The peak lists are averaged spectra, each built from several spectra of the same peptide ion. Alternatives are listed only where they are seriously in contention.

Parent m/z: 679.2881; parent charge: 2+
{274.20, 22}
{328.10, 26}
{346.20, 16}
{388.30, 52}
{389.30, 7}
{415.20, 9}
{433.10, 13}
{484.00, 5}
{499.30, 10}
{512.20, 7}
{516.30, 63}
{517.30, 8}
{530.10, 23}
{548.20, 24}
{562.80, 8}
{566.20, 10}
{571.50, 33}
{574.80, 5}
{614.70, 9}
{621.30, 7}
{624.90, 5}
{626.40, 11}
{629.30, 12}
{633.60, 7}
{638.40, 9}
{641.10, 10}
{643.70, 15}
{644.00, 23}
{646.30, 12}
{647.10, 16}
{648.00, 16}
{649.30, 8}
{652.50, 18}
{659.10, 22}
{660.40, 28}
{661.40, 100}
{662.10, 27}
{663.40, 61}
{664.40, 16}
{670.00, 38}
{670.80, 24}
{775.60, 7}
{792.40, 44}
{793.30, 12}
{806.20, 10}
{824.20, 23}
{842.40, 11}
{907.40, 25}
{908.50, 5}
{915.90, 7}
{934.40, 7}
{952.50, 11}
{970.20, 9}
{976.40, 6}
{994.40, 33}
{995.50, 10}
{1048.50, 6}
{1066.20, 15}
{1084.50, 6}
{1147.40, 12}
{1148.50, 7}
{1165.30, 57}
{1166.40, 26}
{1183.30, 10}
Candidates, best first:
  ESM(ox)SDEFQNVR (confident)
Mods: oxidation on M3
Monoisotopic mass: 1356.5616 Da
Matched intensity: 48%
Bonds covered: 9 of 10
Protein match: GDT1-like protein C17G8.08c (SPAC17G8.08c, Q10320)
Species: Schizosaccharomyces pombe
Stretches of unproven order: V10-R11
Assignments:
m/z 274.20: y(2)
m/z 388.30: y(3)
m/z 516.30: y(4)
m/z 663.40: y(5)
m/z 792.40: y(6)
m/z 907.40: y(7)
m/z 994.40: y(8)
m/z 571.50: y(9)++
m/z 614.70: y(10)++
m/z 566.20: b(5)
m/z 842.40: b(7)
m/z 1084.50: b(9)
m/z 499.30: y(4)-NH3
m/z 646.30: y(5)-NH3
m/z 976.40: y(8)-H2O
m/z 346.20: b(3)-H2O
m/z 433.10: b(4)-H2O
m/z 548.20: b(5)-H2O
m/z 824.20: b(7)-H2O
m/z 670.00: precursor-H2O++
m/z 389.30: y(3) M+1
m/z 517.30: y(4) M+1
m/z 664.40: y(5) M+1
m/z 793.30: y(6) M+1
m/z 908.50: y(7) M+1
m/z 995.50: y(8) M+1

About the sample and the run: The material is from Schizosaccharomyces pombe. Fragmented by CID. Fragment masses are of low resolution, good to about 0.5 m/z.